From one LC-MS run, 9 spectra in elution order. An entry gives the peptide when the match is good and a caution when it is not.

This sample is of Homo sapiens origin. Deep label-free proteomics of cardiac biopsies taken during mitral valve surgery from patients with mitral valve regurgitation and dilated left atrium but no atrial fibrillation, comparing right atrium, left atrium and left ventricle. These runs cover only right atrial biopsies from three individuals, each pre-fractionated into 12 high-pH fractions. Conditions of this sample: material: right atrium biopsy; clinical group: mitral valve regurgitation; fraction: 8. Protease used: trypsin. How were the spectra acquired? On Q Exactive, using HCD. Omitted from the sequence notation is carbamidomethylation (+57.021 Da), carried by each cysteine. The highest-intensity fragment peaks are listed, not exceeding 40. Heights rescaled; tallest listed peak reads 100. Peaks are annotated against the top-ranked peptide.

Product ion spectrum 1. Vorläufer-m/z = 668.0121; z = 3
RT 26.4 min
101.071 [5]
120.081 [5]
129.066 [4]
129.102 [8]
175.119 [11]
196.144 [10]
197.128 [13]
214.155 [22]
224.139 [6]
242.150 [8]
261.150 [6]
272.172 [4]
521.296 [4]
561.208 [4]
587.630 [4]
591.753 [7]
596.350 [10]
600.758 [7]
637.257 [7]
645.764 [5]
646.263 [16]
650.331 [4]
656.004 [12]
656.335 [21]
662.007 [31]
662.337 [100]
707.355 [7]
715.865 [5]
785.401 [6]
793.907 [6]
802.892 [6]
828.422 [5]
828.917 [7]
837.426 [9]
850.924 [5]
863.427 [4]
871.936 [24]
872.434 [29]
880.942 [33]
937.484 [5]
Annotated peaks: 175.119 is y1 +R; 521.296 is y3 +RW[Trp->Kynurenin]; 261.150 is y3++; 707.355 is y5 +AD; 715.865 is y11++; 793.907 is y13++ +GV; 837.426 is y14++ +S; 880.942 is y15++ +S; 587.630 is y15+++; 937.484 is y16++ +L; 242.150 is b2 +QL; 785.401 is y13-NH3++; 828.422 is y14-H2O++; 828.917 is y14-NH3++; 871.936 is y15-H2O++; 872.434 is y15-NH3++; 224.139 is b2-H2O; 101.071 is a1; 214.155 is a2; 662.007 is parent-H2O+++; 662.337 is parent-NH3+++
Rank 1: QLSSGVSEIRHTADRW[Trp->Kynurenin]R
Est. probability: 85%
Chemical formula: C83H136N30O28; Calculated monoisotopic mass: 2001.0140 Da

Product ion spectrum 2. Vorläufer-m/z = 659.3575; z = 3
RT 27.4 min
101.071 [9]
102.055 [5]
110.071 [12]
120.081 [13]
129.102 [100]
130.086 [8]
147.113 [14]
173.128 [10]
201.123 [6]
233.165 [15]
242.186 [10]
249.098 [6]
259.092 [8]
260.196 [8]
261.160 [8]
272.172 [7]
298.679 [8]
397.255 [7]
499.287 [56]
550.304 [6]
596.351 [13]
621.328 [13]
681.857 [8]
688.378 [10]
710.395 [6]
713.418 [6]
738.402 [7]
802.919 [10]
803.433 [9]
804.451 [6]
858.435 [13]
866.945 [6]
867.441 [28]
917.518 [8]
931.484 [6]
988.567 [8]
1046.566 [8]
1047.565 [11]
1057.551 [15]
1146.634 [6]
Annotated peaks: 147.113 is y1 +K; 260.196 is y2 +L; 397.255 is y3 +H; 688.378 is y5 +YQ; 917.518 is y7 +TK; 1046.566 is y8 +E; 866.945 is y14++; 242.186 is b2 +LK; 129.102 is y1-H2O; 130.086 is y1-NH3; 858.435 is y14-NH3++; 101.071 is imm Q; 102.055 is imm E; 110.071 is imm H; 867.441 is y14++ isotope; 1047.565 is y8 isotope
Rank 1: LKEELSEVETKYQHLK with an M+2 precursor
Est. probability: 90%
Chemical formula: C88H144N22O29; Calculated monoisotopic mass: 1973.0470 Da

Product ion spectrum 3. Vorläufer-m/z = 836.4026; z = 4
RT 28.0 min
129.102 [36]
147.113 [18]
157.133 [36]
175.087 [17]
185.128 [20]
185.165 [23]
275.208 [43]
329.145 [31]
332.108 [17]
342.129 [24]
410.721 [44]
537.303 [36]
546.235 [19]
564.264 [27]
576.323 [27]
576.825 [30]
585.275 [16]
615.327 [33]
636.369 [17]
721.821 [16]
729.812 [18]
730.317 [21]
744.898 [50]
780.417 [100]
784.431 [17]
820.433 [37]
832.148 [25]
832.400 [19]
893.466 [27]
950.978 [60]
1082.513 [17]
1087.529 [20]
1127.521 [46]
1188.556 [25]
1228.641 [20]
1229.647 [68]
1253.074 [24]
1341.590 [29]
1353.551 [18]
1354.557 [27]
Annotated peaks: 147.113 is y1 +K; 275.208 is y2 +K; 537.303 is y4 +FD; 636.369 is y5 +V; 1082.513 is y8 +DEW[Oxidation]; 585.275 is y9++ +S; 1341.590 is y11 +GD; 721.821 is y12++ +T; 185.128 is b2 +AI; 784.431 is b8; 744.898 is b15++; 780.417 is b16++ +A; 893.466 is b18++ +PE; 950.978 is b19++ +D; 1087.529 is b22++ +TGD; 1188.556 is b24++ +SD; 1253.074 is b25++ +E; 129.102 is y1-H2O; 820.433 is y6-H2O; 410.721 is y6-H2O++; 157.133 is a2; 832.148 is parent-NH3++++; 332.108 is internal SDE; 342.129 is internal PED; 832.400 is parent-NH3++++ isotope
Rank 1: AITQGNKAPARPAPDAPEDTGDSDEW[Oxidation]VFDKK
Est. probability: 90%
Chemical formula: C144H220N40O52; Calculated monoisotopic mass: 3341.5800 Da

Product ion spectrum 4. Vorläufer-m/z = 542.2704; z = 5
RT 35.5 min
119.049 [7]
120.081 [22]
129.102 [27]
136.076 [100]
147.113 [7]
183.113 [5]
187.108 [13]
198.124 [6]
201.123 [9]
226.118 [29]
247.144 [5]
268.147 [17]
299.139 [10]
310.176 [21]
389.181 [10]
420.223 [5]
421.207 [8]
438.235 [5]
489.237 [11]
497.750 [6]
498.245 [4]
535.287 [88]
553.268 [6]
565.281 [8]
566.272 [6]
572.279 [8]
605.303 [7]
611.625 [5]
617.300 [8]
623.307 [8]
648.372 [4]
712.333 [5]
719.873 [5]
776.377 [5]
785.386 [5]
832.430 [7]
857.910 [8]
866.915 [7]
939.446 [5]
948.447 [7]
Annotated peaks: 147.113 is y1 +K; 310.176 is y2 +Y; 438.235 is y3 +Q; 535.287 is y4 +P; 268.147 is y4++; 648.372 is y5 +I; 498.245 is b9++; 785.386 is b14++; 866.915 is b15++ +Y; 948.447 is b16++ +Y; 129.102 is y1-H2O; 420.223 is y3-H2O; 421.207 is y3-NH3; 605.303 is b5-H2O; 489.237 is b9-H2O++; 553.268 is b10-H2O++; 712.333 is b13-H2O++; 776.377 is b14-H2O++; 857.910 is b15-H2O++; 939.446 is b16-H2O++; 201.123 is a2; 198.124 is internal PQ-CO; 226.118 is internal PQ; 389.181 is internal PQY; 120.081 is imm F; 136.076 is imm Y
Rank 1: EVKEHVGTDQFGNKYYYIPQYK with an M+1 precursor
Est. probability: 90%
Chemical formula: C126H180N30O37; Calculated monoisotopic mass: 2705.3126 Da

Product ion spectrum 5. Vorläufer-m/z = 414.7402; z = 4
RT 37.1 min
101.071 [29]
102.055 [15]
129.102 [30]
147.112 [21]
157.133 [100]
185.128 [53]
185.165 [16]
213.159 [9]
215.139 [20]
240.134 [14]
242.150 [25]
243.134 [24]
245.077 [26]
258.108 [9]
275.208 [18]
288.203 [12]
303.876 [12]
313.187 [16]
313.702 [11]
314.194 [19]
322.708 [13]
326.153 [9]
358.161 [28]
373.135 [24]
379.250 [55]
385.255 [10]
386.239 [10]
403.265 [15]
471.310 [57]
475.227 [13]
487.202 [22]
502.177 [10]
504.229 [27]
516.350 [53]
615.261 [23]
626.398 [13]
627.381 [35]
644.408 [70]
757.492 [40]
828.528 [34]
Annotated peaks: 147.112 is y1 +K; 275.208 is y2 +K; 403.265 is y3 +Q; 516.350 is y4 +L; 644.408 is y5 +Q; 322.708 is y5++; 757.492 is y6 +L; 379.250 is y6++; 828.528 is y7 +A; 471.310 is y8++ +L; 243.134 is b2 +IE; 358.161 is b3 +D; 487.202 is b4 +E; 615.261 is b5 +Q; 129.102 is y1-H2O; 385.255 is y3-H2O; 386.239 is y3-NH3; 627.381 is y5-NH3; 314.194 is y5-NH3++; 215.139 is a2; 157.133 is internal LA-CO; 185.128 is internal LA; 185.165 is internal VL-CO; 213.159 is internal VL; 242.150 is internal LQ; 245.077 is internal ED; 258.108 is internal EQ; 313.187 is internal ALQ; 373.135 is internal DEQ; 502.177 is internal EDEQ; 101.071 is imm Q; 102.055 is imm E
Rank 1: IEDEQVLALQLQKK with an M+1 precursor
Est. probability: 99%
Chemical formula: C73H127N19O24; Calculated monoisotopic mass: 1653.9301 Da

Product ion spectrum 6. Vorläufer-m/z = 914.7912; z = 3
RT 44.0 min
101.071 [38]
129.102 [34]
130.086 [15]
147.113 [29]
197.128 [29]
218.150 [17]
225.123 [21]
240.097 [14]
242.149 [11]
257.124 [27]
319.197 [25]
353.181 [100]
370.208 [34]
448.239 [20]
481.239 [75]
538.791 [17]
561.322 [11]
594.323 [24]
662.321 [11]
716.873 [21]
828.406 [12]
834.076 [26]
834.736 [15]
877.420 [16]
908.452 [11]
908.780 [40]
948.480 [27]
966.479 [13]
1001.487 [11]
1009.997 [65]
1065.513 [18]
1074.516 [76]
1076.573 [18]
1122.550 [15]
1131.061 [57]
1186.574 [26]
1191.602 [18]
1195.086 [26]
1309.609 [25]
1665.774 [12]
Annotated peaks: 353.181 is y5++; 908.452 is y14++; 242.149 is b2 +QI; 716.873 is b11++; 225.123 is b2-NH3; 1131.061 is b18-H2O++; 101.071 is a1; 908.780 is parent-NH3+++
Rank 1: QIREVWNTYELDLVNYQNKCR with an M+1 precursor
Est. probability: 25%

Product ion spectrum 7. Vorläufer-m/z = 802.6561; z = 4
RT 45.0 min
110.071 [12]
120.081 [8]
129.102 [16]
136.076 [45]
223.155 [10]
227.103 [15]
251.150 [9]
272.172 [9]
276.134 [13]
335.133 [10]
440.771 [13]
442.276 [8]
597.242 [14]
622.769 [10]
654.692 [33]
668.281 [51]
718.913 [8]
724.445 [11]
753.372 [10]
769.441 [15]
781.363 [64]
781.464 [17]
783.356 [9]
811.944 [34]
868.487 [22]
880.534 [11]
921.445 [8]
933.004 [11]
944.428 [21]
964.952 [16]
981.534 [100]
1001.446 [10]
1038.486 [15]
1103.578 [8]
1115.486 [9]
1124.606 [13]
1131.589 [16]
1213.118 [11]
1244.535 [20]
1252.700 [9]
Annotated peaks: 272.172 is y2 +PR; 442.276 is y4 +AV; 724.445 is y7 +PGK; 781.464 is y8 +G; 880.534 is y9 +V; 440.771 is y9++; 1124.606 is y11 +ED; 1252.700 is y12 +K; 718.913 is y14++ +AL; 811.944 is y16++ +GE; 868.487 is y17++ +I; 933.004 is y18++ +E; 981.534 is y19++ +P; 654.692 is y19+++; 1131.589 is y22++ +GNE; 1213.118 is y23++ +Y; 251.150 is b2 +HI; 597.242 is b5 +DCA; 668.281 is b6 +A; 781.363 is b7 +I; 944.428 is b8 +Y; 1001.446 is b9 +G; 1115.486 is b10 +N; 1244.535 is b11 +E; 622.769 is b11++; 783.356 is b14-H2O++; 223.155 is a2; 753.372 is a7; 227.103 is internal EP; 335.133 is internal YGN; 110.071 is imm H; 136.076 is imm Y
Rank 1: HIDCAAIYGNEPEIGEALKEDVGPGKAVPR with an M+2 precursor
Est. probability: 99%
Chemical formula: C139H221N39O46S; Calculated monoisotopic mass: 3204.5874 Da

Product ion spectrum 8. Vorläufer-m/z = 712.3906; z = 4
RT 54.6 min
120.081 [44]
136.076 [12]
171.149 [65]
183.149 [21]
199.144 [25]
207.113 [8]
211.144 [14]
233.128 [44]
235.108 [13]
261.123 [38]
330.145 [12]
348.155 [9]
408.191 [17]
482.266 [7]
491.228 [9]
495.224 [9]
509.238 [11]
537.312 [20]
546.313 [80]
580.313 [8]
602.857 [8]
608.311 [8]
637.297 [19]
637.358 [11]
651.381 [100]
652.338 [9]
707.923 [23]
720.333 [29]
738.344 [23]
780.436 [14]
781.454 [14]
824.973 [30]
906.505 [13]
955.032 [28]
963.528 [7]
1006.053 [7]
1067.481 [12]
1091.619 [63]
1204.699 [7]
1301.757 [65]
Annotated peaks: 537.312 is y4; 652.338 is y5 +D; 780.436 is y6 +K; 1091.619 is y9 +PTI; 546.313 is y9++; 1204.699 is y10 +L; 602.857 is y10++; 1301.757 is y11 +P; 651.381 is y11++; 707.923 is y12++ +L; 781.454 is y13++ +F; 824.973 is y14++ +S; 906.505 is y15++ +Y; 955.032 is y16++ +P; 199.144 is b2 +VV; 171.149 is a2; 183.149 is internal LP-CO; 207.113 is internal SF-CO; 211.144 is internal LP; 233.128 is internal PY-CO; 235.108 is internal SF; 261.123 is internal PY; 330.145 is internal PYS-H2O; 348.155 is internal PYS; 408.191 is internal PYF; 495.224 is internal PYSF; 509.238 is internal PYFT; 608.311 is internal PYSFL; 637.297 is internal PYFTQ; 738.344 is internal PYFTQT; 120.081 is imm F; 136.076 is imm Y
Rank 1: VVPYFTQTPYSFLPLPTIKDAYRK with an M+2 precursor
Est. probability: 99%
Chemical formula: C138H206N30O35; Calculated monoisotopic mass: 2843.5262 Da

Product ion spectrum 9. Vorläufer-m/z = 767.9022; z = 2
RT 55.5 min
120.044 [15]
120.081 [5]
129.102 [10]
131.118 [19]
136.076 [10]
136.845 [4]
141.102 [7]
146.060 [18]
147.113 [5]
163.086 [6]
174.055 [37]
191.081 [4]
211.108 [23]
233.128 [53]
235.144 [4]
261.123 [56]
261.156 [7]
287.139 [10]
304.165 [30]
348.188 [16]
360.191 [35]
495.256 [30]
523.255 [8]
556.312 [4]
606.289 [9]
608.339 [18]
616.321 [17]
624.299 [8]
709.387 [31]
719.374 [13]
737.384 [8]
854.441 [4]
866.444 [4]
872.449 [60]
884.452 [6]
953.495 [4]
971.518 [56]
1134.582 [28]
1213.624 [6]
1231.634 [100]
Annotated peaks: 147.113 is y1 +K; 261.156 is y2 +N; 348.188 is y3 +S; 495.256 is y4 +F; 608.339 is y5 +L; 709.387 is y6 +T; 872.449 is y7 +Y; 971.518 is y8 +V; 1134.582 is y9 +Y; 1231.634 is y10 +P; 616.321 is y10++; 304.165 is b2 +IW[Trp->Kynurenin]; 129.102 is y1-H2O; 854.441 is y7-H2O; 1213.624 is y10-H2O; 233.128 is internal PY-CO; 261.123 is internal PY; 360.191 is internal PYV; 523.255 is internal PYVY; 624.299 is internal PYVYT; 737.384 is internal PYVYTL; 120.081 is imm F; 136.076 is imm Y
Rank 1: IW[Trp->Kynurenin]PYVYTLFSNK
Est. probability: 85%
Chemical formula: C76H107N15O19; Calculated monoisotopic mass: 1533.7868 Da